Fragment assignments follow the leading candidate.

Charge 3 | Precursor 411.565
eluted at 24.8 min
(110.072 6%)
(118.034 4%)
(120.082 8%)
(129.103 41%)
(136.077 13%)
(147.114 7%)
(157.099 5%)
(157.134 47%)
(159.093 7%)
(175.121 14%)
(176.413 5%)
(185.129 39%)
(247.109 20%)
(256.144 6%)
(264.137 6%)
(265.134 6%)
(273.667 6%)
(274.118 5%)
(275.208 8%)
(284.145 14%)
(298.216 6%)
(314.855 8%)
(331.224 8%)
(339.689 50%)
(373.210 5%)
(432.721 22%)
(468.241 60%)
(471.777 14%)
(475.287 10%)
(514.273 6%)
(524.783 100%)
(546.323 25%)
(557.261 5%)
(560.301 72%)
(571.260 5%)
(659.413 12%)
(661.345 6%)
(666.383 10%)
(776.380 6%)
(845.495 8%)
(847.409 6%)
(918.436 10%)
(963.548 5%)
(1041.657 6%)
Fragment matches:
mz,ion
120.082,F immonium
157.134,a2
175.121,y1
185.129,b2
298.216,b3
331.224,y2
339.689,y5(2+)
432.721,y7(2+)
468.241,y8(2+)
514.273,y4-NH3
524.783,y9(2+)
560.301,y10(2+)
661.345,y5-NH3
776.380,y6-NH3
847.409,y7-NH3
Candidate sequences:
#1 LALAADFAERR [99%]
Modifications: none
Calculated monoisotopic mass: 1231.6673 Da
Share of listed intensity explained: 62%
Order not shown by the fragments: A5-D6, F7-E9
Apparently also in the isolation window: QYPWLAAEKK [z=3] - y1 147.114, y2 275.208, y4 475.287, y5 546.323, y6 659.413, y7 845.495

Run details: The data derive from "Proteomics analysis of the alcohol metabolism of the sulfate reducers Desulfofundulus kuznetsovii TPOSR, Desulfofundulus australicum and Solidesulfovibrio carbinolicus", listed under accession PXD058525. Experimental condition: material: cells; genotype: wild type; treatment: electron donor: methanol; dose: 20 mM; medium: sulfate basal medium with cobalt and vitamin B12; time: mid-exponential phase. Peptides were generated by digestion with trypsin. Acquired on Orbitrap Exploris 480 with HCD.